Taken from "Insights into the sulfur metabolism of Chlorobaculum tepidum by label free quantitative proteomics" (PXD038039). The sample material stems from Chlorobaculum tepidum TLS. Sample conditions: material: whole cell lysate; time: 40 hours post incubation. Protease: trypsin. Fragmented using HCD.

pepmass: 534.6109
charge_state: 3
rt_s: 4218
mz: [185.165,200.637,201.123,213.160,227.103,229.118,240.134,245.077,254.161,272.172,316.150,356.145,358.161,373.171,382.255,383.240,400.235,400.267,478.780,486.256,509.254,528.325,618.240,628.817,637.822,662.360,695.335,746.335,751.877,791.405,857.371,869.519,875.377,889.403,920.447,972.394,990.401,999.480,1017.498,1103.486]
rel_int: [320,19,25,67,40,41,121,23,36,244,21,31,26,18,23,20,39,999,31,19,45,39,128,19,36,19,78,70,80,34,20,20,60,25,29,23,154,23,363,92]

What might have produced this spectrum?
VLDEKPEEFDPRK
Estimated confidence: 99%

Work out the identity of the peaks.
y3 at 400.27 | y3++ at 200.64 | y5 at 662.36 | y6 at 791.41 | y7 at 920.45 | y8 at 1017.50 | y8++ at 509.25 | y10++ at 637.82 | y11++ at 695.34 | y12++ at 751.88 | b2 at 213.16 | y3-H2O at 382.26 | y3-NH3 at 383.24 | y8-H2O at 999.48 | y10-H2O++ at 628.82 | a2 at 185.17 | internal-LD-CO at 201.12 | internal-PE at 227.10 | internal-LD at 229.12 | internal-DE at 245.08 | internal-PR at 254.16 | internal-PEE at 356.15 | internal-LDE at 358.16 | internal-DEK at 373.17 | internal-LDEK at 486.26 | internal-PEEFD at 618.24

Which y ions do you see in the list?
y3, y5, y6, y7, y8, y10, y11 and y12.